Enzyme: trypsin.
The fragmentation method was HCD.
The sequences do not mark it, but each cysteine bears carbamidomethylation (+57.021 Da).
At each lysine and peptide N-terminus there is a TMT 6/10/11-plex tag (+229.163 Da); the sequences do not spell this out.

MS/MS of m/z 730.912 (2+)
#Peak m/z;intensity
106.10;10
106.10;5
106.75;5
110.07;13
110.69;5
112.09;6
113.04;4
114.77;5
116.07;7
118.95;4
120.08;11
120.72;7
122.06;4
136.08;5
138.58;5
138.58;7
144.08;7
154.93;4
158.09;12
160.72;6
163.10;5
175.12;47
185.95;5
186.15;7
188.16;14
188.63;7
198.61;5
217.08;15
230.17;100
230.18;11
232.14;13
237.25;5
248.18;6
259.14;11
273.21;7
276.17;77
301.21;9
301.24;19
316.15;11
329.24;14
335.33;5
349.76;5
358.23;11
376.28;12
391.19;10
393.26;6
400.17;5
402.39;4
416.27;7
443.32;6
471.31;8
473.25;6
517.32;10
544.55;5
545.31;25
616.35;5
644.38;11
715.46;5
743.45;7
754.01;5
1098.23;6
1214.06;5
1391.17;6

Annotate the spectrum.
112.09 is imm R-NH3, 158.09 is y(1)-NH3, 175.12 is y(1), 230.17 is cleaved tag, 259.14 is y(2)-NH3, 276.17 is y(2), 301.24 is a(1), 316.15 is SEV internal, 329.24 is b(1), 391.19 is y(3), 416.27 is b(2), 517.32 is a(3), 545.31 is b(3), 644.38 is b(4), 715.46 is a(5), 743.45 is b(5)

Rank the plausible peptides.
  VSEVVLVDDTR 99%

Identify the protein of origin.
EG:22E5.5 protein (EG:22E5.5, Q7K7B5), residues 466 to 476 (shared; other genes: 1).

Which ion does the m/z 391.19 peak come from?
That's y(3) at m/z 391.19, in other words the last 3 residues (DTR), charge 1+.

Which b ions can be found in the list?
b1, b2, b3, b4 and b5.

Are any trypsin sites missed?
Zero missed sites.